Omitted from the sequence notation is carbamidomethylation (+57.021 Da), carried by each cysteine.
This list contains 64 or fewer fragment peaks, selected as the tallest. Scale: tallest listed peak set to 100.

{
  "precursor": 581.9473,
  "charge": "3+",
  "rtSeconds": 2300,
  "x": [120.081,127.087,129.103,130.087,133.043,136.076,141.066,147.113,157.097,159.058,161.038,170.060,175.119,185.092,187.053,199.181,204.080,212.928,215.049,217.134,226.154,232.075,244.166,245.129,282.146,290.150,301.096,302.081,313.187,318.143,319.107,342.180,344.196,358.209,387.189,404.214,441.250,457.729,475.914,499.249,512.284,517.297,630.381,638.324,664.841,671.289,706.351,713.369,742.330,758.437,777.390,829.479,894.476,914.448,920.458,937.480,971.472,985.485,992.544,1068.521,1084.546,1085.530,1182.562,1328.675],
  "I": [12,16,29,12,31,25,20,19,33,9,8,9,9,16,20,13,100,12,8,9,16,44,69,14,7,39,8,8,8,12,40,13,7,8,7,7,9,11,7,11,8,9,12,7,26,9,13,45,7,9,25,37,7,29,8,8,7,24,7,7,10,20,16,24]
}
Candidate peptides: {"CASPPFVAHANYANPK": "99%"}
Elemental formula: C78H114N22O22S
Monoisotopic mass: 1742.8199 Da
Error: +0.1 ppm
Cleavages seen: 11 of 15
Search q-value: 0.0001
Taxon: Dreissena polymorpha
What each peak is: 147.113 -> y_1; 244.166 -> y_2; 358.209 -> y_3; 706.351 -> y_6; 777.390 -> y_7; 914.448 -> y_8; 457.729 -> y_8^2; 985.485 -> y_9; 1084.546 -> y_10; 1328.675 -> y_12; 664.841 -> y_12^2; 713.369 -> y_13^2; 475.914 -> y_13^3; 232.075 -> b_2; 319.107 -> b_3; 129.103 -> y_1-H2O; 130.087 -> y_1-NH3; 226.154 -> y_2-H2O; 301.096 -> b_3-H2O; 742.330 -> b_14-NH3^2; 133.043 -> a_1; 204.080 -> a_2; 157.097 -> int SP-CO; 185.092 -> int SP; 217.134 -> int PF-CO; 245.129 -> int PF; 282.146 -> int SPP; 342.180 -> int PPF; 344.196 -> int PFV; 441.250 -> int PPFV; 512.284 -> int PPFVA; 120.081 -> Imm-F; 136.076 -> Imm-Y

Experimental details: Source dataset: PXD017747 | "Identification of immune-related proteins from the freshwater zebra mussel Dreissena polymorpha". Origin (species): Dreissena polymorpha. Proteins were digested with trypsin. Mass spectrometer: Q Exactive HF.